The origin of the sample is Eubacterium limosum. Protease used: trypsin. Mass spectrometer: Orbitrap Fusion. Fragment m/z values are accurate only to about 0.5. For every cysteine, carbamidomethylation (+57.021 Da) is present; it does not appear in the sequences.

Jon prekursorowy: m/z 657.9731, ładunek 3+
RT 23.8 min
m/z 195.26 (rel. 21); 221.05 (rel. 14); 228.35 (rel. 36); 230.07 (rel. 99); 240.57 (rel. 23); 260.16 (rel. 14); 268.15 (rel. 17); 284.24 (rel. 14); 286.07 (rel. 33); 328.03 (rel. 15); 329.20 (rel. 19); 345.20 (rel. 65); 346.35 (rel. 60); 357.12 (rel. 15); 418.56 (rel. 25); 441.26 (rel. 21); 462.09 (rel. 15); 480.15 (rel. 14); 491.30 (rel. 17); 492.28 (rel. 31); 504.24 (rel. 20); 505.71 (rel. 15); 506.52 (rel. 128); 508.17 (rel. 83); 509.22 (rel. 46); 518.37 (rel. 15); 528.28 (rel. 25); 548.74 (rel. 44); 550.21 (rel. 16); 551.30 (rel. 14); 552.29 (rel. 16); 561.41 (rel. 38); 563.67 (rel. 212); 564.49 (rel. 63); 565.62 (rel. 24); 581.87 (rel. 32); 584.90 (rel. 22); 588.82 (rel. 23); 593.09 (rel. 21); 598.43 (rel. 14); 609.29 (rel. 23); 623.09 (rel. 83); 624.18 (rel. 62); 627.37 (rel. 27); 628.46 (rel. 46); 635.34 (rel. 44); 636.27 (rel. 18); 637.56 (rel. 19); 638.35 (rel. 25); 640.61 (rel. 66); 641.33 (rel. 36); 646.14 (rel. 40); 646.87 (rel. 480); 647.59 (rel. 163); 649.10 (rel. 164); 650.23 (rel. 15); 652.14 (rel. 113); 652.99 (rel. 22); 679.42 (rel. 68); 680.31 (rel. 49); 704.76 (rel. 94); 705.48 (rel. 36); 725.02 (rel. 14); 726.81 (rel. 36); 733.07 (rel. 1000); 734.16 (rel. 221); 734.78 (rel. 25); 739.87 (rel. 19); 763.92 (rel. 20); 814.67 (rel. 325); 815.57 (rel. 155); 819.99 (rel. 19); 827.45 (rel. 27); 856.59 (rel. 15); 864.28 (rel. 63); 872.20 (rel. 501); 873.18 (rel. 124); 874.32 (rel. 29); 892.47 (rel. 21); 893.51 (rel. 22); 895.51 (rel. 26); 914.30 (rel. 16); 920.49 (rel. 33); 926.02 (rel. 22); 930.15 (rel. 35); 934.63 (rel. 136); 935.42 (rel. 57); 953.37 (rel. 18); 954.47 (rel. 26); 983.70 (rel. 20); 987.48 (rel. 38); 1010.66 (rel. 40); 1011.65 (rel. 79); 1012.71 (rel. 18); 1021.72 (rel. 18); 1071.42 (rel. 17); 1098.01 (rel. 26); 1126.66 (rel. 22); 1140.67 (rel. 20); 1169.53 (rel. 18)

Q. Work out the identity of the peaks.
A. 492.28 -> y9++, 646.87 -> y12++ +PVI, 704.76 -> y13++ +D, 733.07 -> y14++ +G, 814.67 -> y15++ +Y, 872.20 -> y16++ +D, 230.07 -> b2 +ND, 345.20 -> b3 +D, 508.17 -> b4 +Y, 652.14 -> p-H2O+++

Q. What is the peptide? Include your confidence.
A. {"NDDYGDPVINDNHATALK": 0.99}

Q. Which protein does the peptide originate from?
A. Phosphoribosylaminoimidazole-succinocarboxamide synthase (purC, A0AAC9QVI7), residues 124 to 141.

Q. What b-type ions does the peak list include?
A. b2, b3 and b4.

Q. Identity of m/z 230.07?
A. m/z 230.07: b2, the first 2 residues (ND), charge 1+.